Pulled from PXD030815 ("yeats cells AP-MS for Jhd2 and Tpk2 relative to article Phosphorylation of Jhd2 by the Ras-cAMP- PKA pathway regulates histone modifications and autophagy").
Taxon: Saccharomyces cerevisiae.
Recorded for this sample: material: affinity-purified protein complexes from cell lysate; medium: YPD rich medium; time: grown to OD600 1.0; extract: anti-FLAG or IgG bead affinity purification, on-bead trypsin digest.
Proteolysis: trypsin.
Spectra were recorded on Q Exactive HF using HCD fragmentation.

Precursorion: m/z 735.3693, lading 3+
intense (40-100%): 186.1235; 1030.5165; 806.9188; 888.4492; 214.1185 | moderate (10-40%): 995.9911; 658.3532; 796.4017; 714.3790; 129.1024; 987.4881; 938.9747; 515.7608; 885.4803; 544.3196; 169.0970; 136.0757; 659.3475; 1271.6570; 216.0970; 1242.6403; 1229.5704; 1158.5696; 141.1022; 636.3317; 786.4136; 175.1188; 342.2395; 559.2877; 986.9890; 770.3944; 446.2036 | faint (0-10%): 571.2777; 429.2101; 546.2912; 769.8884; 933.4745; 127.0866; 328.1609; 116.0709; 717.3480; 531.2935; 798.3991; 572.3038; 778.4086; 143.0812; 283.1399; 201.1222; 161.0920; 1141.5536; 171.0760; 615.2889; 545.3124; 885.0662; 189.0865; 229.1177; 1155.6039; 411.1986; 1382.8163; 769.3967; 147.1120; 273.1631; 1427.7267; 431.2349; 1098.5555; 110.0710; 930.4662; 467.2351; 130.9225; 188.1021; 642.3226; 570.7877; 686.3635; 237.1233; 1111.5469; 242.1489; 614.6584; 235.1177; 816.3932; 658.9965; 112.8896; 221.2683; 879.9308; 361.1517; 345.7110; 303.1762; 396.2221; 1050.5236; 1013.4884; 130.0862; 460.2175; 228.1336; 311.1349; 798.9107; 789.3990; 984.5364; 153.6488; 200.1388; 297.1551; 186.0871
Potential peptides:
- NVNTYGQGVLQPHHDLQQR: 99%
PTMs: none
Molecular formula: C94H146N32O30
Matched intensity: 64%
Bonds covered: 16 of 18
Protein match: cAMP-dependent protein kinase type 2 (TPK2, P06245)
Protein's organism: Saccharomyces cerevisiae
Termini: one end was not made by the enzyme
Annotated peaks: imm(H) (110.0710); imm(Y) (136.0757); y(1) (175.1188); int. GQ (186.0871); a(2) (186.1235); int. NT-CO (188.1021); int. DL-CO (201.1222); b(2) (214.1185); int. NT (216.0970); int. DL (229.1177); int. PH (235.1177); int. LQ (242.1489); y(2) (303.1762); b(3)-NH3 (311.1349); b(3) (328.1609); b(4)-H2O (411.1986); b(4) (429.2101); y(3) (431.2349); y(7) 2+ (467.2351); y(8) 2+ (515.7608); y(4) (544.3196); y(9)-H2O 2+ (570.7877); y(9)-NH3 2+ (571.2777); y(10) 2+ (636.3317); y(5)-NH3 (642.3226); y(5) (659.3475); y(12) 2+ (714.3790); y(13)-H2O 2+ (769.3967); y(13)-NH3 2+ (769.8884); y(13)-NH3 2+ isotope (770.3944); y(13) 2+ (778.4086); y(6) (796.4017); y(14)-NH3 2+ (798.3991); y(14) 2+ (806.9188); y(15)-NH3 2+ (879.9308); y(15) 2+ (888.4492); y(16)-NH3 2+ (930.4662); y(7) (933.4745); y(16) 2+ (938.9747); y(17)-H2O 2+ (986.9890); y(17)-NH3 2+ (987.4881); y(17) 2+ (995.9911); y(8)-NH3 (1013.4884); y(8) (1030.5165); y(9)-NH3 (1141.5536); y(9) (1158.5696)